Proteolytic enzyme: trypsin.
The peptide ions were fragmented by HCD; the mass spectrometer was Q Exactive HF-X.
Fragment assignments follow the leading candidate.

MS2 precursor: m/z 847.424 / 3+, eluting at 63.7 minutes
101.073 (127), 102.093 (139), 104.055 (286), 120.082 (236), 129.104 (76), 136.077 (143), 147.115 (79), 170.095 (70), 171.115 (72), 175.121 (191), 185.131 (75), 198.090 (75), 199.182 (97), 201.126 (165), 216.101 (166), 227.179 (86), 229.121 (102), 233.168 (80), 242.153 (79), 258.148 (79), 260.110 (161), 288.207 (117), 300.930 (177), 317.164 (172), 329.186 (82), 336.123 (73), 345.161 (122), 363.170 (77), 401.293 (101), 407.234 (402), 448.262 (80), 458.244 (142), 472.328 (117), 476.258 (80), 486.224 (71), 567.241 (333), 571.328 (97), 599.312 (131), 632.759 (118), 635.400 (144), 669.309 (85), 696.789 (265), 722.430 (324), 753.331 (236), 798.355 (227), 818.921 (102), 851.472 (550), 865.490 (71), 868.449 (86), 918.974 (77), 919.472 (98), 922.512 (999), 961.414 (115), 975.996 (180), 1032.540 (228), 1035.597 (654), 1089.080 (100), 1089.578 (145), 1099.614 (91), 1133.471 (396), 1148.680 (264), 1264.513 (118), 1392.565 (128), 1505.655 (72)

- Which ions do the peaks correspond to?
  175.121 y1 | 288.207 y2 | 401.293 y3 | 472.328 y4 | 635.400 y5 | 722.430 y6 | 851.472 y7 | 922.512 y8 | 1035.597 y9 | 1148.680 y10 | 669.309 b6 | 798.355 b7 | 961.414 b8 | 1133.471 b10 | 567.241 b10²⁺ | 1264.513 b11 | 632.759 b11²⁺ | 1392.565 b12 | 696.789 b12²⁺ | 1505.655 b13 | 753.331 b13²⁺ | 171.115 int(GI) | 185.131 int(IA) | 199.182 int(LI-CO) | 227.179 int(LI) | 242.153 int(QL) | 260.110 int(MQ) | 336.123 int(YGD) | 101.073 imm Q | 104.055 imm M | 136.077 imm Y

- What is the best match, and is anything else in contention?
  M[+15.9949]VHN[+0.9840]GIEYGDMQLIAESYALLR
Match confidence: fairly confident
Runners-up: n/a

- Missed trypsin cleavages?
  None were missed.